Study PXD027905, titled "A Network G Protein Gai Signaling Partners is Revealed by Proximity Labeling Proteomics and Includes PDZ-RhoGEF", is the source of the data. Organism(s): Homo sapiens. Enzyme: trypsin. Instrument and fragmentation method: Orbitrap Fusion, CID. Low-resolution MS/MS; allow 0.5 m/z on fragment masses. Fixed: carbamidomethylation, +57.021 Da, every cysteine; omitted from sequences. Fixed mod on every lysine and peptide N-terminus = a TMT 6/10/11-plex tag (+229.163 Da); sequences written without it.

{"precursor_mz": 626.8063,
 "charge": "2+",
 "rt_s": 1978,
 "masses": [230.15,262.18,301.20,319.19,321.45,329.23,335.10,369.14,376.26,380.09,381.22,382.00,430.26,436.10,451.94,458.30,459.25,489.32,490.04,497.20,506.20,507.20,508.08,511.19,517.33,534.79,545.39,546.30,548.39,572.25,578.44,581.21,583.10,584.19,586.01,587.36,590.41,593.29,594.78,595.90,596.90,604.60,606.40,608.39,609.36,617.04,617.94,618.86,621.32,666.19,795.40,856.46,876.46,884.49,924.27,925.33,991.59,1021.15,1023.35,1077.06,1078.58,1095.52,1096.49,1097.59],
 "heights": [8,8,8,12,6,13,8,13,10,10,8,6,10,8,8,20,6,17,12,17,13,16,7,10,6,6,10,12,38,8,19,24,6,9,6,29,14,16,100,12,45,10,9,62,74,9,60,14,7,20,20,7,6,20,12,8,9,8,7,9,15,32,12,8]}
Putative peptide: VEECHHGR [0.99]
PTMs: only the fixed ones; Molecular formula: C48[13C]4H82N17[15N]O16S; Calculated mass: 1251.5981 Da; Mass error: -0.1 ppm; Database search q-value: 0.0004; Protein: Protein ITPRID2 (ITPRID2, P28290); Neutral mass: 1251.598 Da; Order taken from the database: H6-G7
Peak annotations: a1 at 301.20, b1 at 329.23, y3 at 369.14, a2 at 430.26, b2 at 458.30, b2 iso1 at 459.25, y4-NH3 at 489.32, y4 at 506.20, b3 at 587.36, precursor-H2O++ at 617.94, y5 at 666.19, y6 at 795.40, a5 at 856.46, b5 at 884.49, y7 at 924.27, y7 iso1 at 925.33, b7 at 1078.58